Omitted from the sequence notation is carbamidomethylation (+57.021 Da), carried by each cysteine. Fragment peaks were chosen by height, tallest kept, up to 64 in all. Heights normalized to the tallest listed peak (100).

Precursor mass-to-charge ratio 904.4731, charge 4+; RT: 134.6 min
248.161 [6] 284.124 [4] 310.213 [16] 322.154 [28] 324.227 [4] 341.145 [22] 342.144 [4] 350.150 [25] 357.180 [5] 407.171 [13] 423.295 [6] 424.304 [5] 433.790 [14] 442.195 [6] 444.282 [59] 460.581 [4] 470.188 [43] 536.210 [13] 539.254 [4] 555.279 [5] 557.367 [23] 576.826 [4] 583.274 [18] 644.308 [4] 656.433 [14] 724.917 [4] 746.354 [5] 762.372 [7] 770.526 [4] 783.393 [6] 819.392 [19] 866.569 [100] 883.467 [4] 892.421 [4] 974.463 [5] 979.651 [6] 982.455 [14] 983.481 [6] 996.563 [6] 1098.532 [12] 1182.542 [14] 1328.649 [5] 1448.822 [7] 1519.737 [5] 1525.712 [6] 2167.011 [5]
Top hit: YWGEPIPIIHWEDGTSTALPENELPLVLPVTK, 0.90
Precursor error: -2.1 ppm | Cleavages seen: 11 of 31 | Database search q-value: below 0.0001 | Protein match: Leucine--tRNA ligase (leuS, Q8DS85) | Residues: 424-455 | Neutral mass: 3613.863 Da | Order not shown by the fragments: Y1-W2, P5-I6, P7-L19, P20-E23, P25-L26, P29-V30, T31-K32
Explained peaks:
- y8, 866.569
- y4, 444.282
- internal PENE, 470.188
- a2, 322.154
- b2, 350.150
- y5, 557.367
- internal PEN, 341.145
- internal PENEL, 583.274
- internal PLV, 310.213
- y8 2+, 433.790
- y6, 656.433
- b4, 536.210
- b3, 407.171
- y13, 1448.822
- y2, 248.161
- internal LPLV, 423.295
- y9, 979.651
- b19, 2167.011
- b6, 746.354
- y13 2+, 724.917
- internal GEP, 284.124
- internal IPI, 324.227

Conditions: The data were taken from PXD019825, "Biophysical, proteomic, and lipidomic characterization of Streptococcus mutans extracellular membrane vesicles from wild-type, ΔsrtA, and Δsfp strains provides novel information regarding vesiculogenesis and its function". This sample is of Streptococcus mutans serotype C origin. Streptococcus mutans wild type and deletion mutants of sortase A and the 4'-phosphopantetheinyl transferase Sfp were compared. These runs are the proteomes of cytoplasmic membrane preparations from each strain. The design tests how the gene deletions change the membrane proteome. Sample details: material: cytoplasmic membrane; medium: Terleckyj defined medium; genotype: srtA deletion. The digest was prepared with trypsin. Which instrument? Q Exactive HF.